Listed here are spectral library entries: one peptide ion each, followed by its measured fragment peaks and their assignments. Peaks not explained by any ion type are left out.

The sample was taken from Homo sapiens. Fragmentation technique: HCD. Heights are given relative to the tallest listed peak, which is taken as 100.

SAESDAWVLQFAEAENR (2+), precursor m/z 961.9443
131.081 4 = a2
159.076 6 = b2
175.118 4 = y1
288.118 6 = b3
289.160 8 = y2
418.202 5 = y3
472.163 8 = b5-H2O
489.239 26 = y4
490.176 4 = b5
543.205 19 = b6-H2O
561.215 10 = b6
689.323 31 = y6
729.288 10 = b7-H2O
747.291 16 = b7
836.390 40 = y7
964.444 51 = y8
1077.536 100 = y9
1176.601 58 = y10
1362.687 47 = y11
1433.715 10 = y12
1548.746 7 = y13
Estimated confidence: 99%

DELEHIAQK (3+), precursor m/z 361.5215
110.072 31 = Imm-H
129.103 52 = y1-H2O
130.087 17 = y1-NH3
147.113 32 = y1
200.103 9 = AQ internal
215.140 36 = EL-CO internal
217.083 100 = a2
223.156 10 = HI-CO internal
225.125 5 = EL-H2O internal
243.134 10 = EL internal
245.077 31 = b2
249.099 33 = EH-H2O internal
251.151 13 = HI internal
257.161 12 = y2-H2O
258.145 18 = y2-NH3
267.110 17 = EH internal
275.173 11 = y2
298.680 60 = y5^2
346.209 62 = y3
354.197 71 = y6-H2O^2
363.201 46 = y6^2
380.193 38 = LEH internal
419.744 59 = y7^2
450.246 9 = HIAQ internal
459.294 45 = y4
475.262 21 = y8-H2O^2
493.282 8 = LEHI internal
596.353 44 = y5
707.386 8 = y6-H2O
725.396 22 = y6
Estimated confidence: 99%